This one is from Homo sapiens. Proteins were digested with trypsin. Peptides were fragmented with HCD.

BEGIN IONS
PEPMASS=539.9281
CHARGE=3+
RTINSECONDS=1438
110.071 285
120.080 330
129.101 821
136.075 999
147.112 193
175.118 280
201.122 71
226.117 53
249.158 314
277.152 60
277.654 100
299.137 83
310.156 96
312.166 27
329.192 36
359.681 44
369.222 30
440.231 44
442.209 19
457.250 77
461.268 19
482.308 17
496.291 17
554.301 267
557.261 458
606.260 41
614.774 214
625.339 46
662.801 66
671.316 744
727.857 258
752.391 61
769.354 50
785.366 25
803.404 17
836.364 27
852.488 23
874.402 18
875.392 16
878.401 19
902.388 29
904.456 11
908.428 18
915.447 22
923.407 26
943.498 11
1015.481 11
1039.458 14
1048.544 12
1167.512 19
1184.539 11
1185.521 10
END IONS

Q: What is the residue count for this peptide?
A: 13 residues.

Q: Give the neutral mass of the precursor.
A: Neutral mass: 1616.762 Da; formula: (m/z − 1.00728) × 3.

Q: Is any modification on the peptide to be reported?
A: Negative.

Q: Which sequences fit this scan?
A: YLLDGMRAEEHQR
ID confidence: 0.99
Close rivals: none in contention

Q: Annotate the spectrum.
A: 136.075 imm(Y); 671.316 y11²⁺; 557.261 y9²⁺; 249.158 a2; 110.071 imm(H); 175.118 y1; 727.857 y12²⁺; 614.774 y10²⁺; 662.801 y11-NH3²⁺; 277.152 b2; 769.354 y6; 440.231 y3; 606.260 y10-NH3²⁺; 908.428 y7-NH3; 1039.458 y8-NH3